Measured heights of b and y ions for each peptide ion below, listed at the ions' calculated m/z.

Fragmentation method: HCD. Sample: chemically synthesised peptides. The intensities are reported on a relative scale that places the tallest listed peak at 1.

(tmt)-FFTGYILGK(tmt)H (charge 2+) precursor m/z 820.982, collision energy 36
156.077:0.74 (y1), 377.239:1.00 (b1),
513.335:0.27 (y2), 524.307:0.52 (b2),
570.356:0.70 (y3), 625.355:0.35 (b3),
682.376:0.31 (b4), 683.440:0.51 (y4),
743.447:0.77 (b9 2+), 796.524:0.25 (y5),
845.440:0.67 (b5), 958.524:0.57 (b6),
1016.609:0.27 (y7), 1071.608:0.23 (b7),
1117.657:0.23 (y8), 1128.629:0.21 (b8),
1264.725:0.23 (y9)

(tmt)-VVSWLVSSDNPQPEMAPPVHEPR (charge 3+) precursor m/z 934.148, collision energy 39
175.119:0.08 (y1), 269.640:0.02 (y4 2+),
272.172:0.59 (y2), 329.239:0.32 (b1),
367.701:0.05 (y6 2+), 401.214:0.03 (y3),
416.227:0.24 (y7 2+), 428.307:0.32 (b2),
515.339:0.44 (b3), 538.273:0.14 (y4),
630.314:0.03 (y11 2+), 637.342:0.04 (y5),
701.418:0.73 (b4), 734.394:0.19 (y6),
814.502:1.00 (b5), 831.447:0.85 (y7),
902.484:0.26 (y8), 913.571:0.53 (b6),
1000.603:0.14 (b7), 1033.525:0.22 (y9),
1162.567:0.09 (y10), 1202.662:0.18 (b9),
1259.620:0.94 (y11), 1316.705:0.17 (b10),
1484.731:0.02 (y13)

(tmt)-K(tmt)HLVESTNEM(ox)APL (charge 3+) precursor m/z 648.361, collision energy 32
229.155:1.00 (y2), 300.192:0.07 (y3),
362.747:0.02 (b2 2+), 419.289:0.04 (b3 2+),
468.823:0.08 (b4 2+), 533.345:0.11 (b5 2+),
576.861:0.06 (b6 2+), 587.428:0.03 (b1),
627.385:0.12 (b7 2+), 684.406:0.28 (b8 2+),
724.487:0.02 (b2), 748.927:0.56 (b9 2+),
822.445:0.38 (b10 2+), 837.571:0.02 (b3),
857.964:0.16 (b11 2+), 936.639:0.02 (b4),
1065.682:0.02 (b5)

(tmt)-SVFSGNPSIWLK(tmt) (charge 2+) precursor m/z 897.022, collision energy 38
317.202:0.73 (b1), 376.276:1.00 (y1),
416.271:0.73 (b2), 486.808:0.01 (y6 2+),
489.360:0.59 (y2), 563.339:0.48 (b3),
650.371:0.29 (b4), 675.439:0.85 (y3),
689.390:0.04 (y10 2+), 707.393:0.27 (b5),
788.523:0.14 (y4), 821.435:0.85 (b6),
875.555:0.07 (y5), 918.488:0.06 (b7),
972.608:0.52 (y6), 1005.520:0.28 (b8),
1086.651:0.05 (y7), 1118.604:0.21 (b9),
1143.672:0.09 (y8), 1230.704:0.10 (y9),
1304.684:0.08 (b10), 1377.773:0.07 (y10),
1417.768:0.03 (b11), 1476.841:0.02 (y11)

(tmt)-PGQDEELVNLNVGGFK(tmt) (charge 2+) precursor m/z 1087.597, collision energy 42
376.276:0.83 (y1), 384.244:0.31 (b2),
512.303:0.33 (b3), 523.344:0.25 (y2),
580.366:0.31 (y3), 627.330:1.00 (b4),
637.387:0.73 (y4), 736.456:0.24 (y5),
756.373:0.36 (b5), 850.498:0.18 (y6),
885.415:0.93 (b6), 963.582:0.08 (y7),
998.499:0.51 (b7), 1077.625:0.11 (y8),
1097.568:0.23 (b8), 1176.694:0.04 (y9),
1211.611:0.23 (b9), 1324.695:0.05 (b10),
1438.738:0.04 (b11)

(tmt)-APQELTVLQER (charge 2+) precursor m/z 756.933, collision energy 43
175.119:0.70 (y1), 301.207:1.00 (b1),
304.162:0.11 (y2), 432.220:0.11 (y3),
526.319:0.17 (b3), 545.304:0.19 (y4),
644.373:0.11 (y5), 655.361:0.48 (b4),
745.420:0.19 (y6), 768.445:0.22 (b5),
858.504:0.37 (y7), 869.493:0.28 (b6),
968.561:0.09 (b7), 987.547:0.26 (y8),
1115.605:0.11 (y9), 1212.658:0.59 (y10)

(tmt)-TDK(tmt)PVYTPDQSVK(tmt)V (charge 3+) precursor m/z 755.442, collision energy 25
331.218:0.03 (b1), 402.255:0.16 (b3 2+),
446.245:0.29 (b2), 475.344:0.14 (y2),
500.316:0.18 (b5 2+), 501.295:0.27 (y7 2+),
551.819:0.08 (y8 2+), 574.413:0.05 (y3),
581.847:0.33 (b6 2+), 632.371:1.00 (b7 2+),
661.445:0.09 (y4), 731.411:0.05 (y11 2+),
738.411:0.75 (b9 2+), 789.503:0.29 (y5),
802.440:0.12 (b10 2+), 845.956:0.07 (b11 2+),
895.490:0.09 (b12 2+), 910.040:0.25 (y12 2+),
967.554:0.03 (y13 2+), 1001.583:0.35 (y7),
1102.631:0.08 (y8), 1162.687:0.03 (b6),
1263.735:0.06 (b7), 1265.694:0.05 (y9),
1461.815:0.05 (y11)

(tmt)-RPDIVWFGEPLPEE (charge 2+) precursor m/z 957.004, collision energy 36
148.060:0.05 (y1), 277.103:0.09 (y2),
374.156:1.00 (y3), 386.271:0.12 (b1),
572.329:0.12 (b7 2+), 584.293:0.06 (y5),
598.351:0.23 (b3), 600.840:0.27 (b8 2+),
665.361:0.62 (b9 2+), 711.435:0.07 (b4),
713.888:0.61 (b10 2+), 770.430:0.18 (b11 2+),
810.503:0.16 (b5), 996.583:0.13 (b6),
1143.651:0.08 (b7), 1200.673:0.08 (b8),
1329.715:0.25 (b9)

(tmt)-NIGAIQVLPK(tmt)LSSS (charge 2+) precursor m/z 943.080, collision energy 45
344.213:1.00 (b1), 457.297:0.21 (b2),
514.319:0.40 (b3), 585.356:0.48 (b4),
698.440:0.21 (b5), 750.456:0.03 (y5),
826.498:0.26 (b6), 847.509:0.15 (y6),
925.567:0.07 (b7), 960.593:0.02 (y7),
1038.651:0.02 (b8)

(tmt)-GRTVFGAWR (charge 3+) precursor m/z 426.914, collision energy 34
175.119:0.64 (y1), 216.621:0.02 (y3 2+),
222.150:0.32 (b2 2+), 245.132:0.01 (y4 2+),
272.674:0.12 (b3 2+), 287.192:0.04 (b1),
318.666:0.09 (y5 2+), 322.208:0.04 (b4 2+),
361.198:0.13 (y2), 395.742:0.05 (b5 2+),
424.253:0.30 (b6 2+), 432.235:0.14 (y3),
459.772:0.79 (b7 2+), 489.257:1.00 (y4),
552.811:0.35 (b8 2+), 636.325:0.81 (y5),
735.394:0.17 (y6), 836.441:0.11 (y7),
847.499:0.03 (b6), 918.536:0.11 (b7)

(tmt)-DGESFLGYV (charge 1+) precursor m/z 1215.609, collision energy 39
345.197:0.59 (b1), 402.219:0.25 (b2),
531.261:0.88 (b3), 618.293:1.00 (b4),
765.362:0.53 (b5), 878.446:0.14 (b6),
935.467:0.15 (b7)

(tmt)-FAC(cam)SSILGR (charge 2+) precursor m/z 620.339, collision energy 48
175.119:1.00 (y1), 232.140:0.26 (y2),
345.224:0.20 (y3), 377.239:0.73 (b1),
448.276:0.60 (b2), 458.309:0.11 (y4),
545.341:0.11 (y5), 608.306:0.47 (b3),
632.373:0.13 (y6), 695.338:0.43 (b4),
782.370:0.53 (b5), 792.403:0.07 (y7),
863.440:0.14 (y8), 895.455:0.04 (b6)